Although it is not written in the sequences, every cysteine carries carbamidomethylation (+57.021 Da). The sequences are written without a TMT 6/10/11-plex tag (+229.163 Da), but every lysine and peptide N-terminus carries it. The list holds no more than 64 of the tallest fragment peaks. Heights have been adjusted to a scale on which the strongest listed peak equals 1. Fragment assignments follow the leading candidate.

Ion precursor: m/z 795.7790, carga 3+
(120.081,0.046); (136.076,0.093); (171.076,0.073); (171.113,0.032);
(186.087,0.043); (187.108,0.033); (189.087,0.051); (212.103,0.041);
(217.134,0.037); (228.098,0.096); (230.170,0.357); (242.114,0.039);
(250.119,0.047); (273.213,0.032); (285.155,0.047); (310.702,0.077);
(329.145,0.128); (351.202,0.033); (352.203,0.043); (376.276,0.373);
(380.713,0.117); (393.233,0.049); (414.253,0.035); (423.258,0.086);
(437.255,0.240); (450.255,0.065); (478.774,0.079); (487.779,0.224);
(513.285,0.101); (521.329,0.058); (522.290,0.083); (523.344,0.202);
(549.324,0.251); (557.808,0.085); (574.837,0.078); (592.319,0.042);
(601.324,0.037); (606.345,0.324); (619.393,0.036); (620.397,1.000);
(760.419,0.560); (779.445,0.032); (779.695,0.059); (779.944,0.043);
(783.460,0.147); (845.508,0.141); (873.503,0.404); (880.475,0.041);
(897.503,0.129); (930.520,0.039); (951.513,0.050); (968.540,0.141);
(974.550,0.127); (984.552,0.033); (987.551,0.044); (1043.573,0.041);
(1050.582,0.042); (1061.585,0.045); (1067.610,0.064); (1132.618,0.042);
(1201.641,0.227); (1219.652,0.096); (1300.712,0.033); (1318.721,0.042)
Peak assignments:
376.276  y1
523.344  y2
620.397  y3
310.702  y3²⁺
783.460  y4
897.503  y5
968.540  y6
1067.610  y7
393.233  b1
450.255  b2
549.324  b3
606.345  b4
760.419  b6
873.503  b7
974.550  b8
1061.585  b9
1132.618  b10
1219.652  b11
1318.721  b12
880.475  y5-NH3
951.513  y6-NH3
1050.582  y7-NH3
1043.573  b9-H2O
1201.641  b11-H2O
1300.712  b12-H2O
521.329  a3
845.508  a7
171.076  internal-TS-H2O
171.113  internal-GI
186.087  internal-AN
187.108  internal-SV
189.087  internal-TS
212.103  internal-GPG
285.155  internal-VAN
120.081  imm F
136.076  imm Y
230.170  intact tag
Assignment: YGVGPGITSASVVANYPFK, 99%
Modified residues: only the fixed ones
Calculated mass: 2384.3146 Da
Precursor error: +0.2 ppm
Intensity explained: 74%
Cleavages seen: 17 of 18
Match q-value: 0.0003
Protein match: Titin (Ttn, A2ASS6)
Organism: Mus musculus
Residues whose order the peaks leave open: P5-G6

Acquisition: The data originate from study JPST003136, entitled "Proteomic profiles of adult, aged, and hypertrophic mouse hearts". The sample was obtained from Mus musculus. The study examines how protein isoform usage in the mouse heart changes with age and with isoproterenol-induced pathological hypertrophy, compared with the fetal gene program. Adult and aged mice of both sexes received saline or isoproterenol by osmotic pump for 7 or 14 days. Left ventricle proteomes were multiplexed with TMT 10-plex. Experimental condition: strain: C57BL/6J; material: heart left ventricle. The digestion used trypsin. Setup: Q Exactive, HCD.